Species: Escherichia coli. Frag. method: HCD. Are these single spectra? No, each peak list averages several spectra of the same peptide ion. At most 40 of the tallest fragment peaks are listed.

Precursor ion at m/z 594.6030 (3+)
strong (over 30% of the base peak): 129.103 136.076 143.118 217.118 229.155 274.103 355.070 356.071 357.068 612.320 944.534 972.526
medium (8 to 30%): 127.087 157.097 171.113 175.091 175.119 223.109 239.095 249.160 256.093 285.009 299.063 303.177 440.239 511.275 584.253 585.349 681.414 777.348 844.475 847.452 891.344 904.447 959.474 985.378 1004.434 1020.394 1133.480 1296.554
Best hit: VGDTLYLC[Glutathione]TAHQR (99%)
Mods: glutathionylation on C8
Calculated mass: 1780.7873 Da
Matched intensity: 30%
Taxon: Escherichia coli
Stretches of unproven order: V1-G2, D3-L5
Fragment matches:
a2	129.10
imm(Y)	136.08
b2	157.10
y1	175.12
int GDT-18	256.09
int GDT	274.10
y2	303.18
y3	440.24
y4	511.28
y5	612.32
y6	1020.39
y7	1133.48
y8	1296.55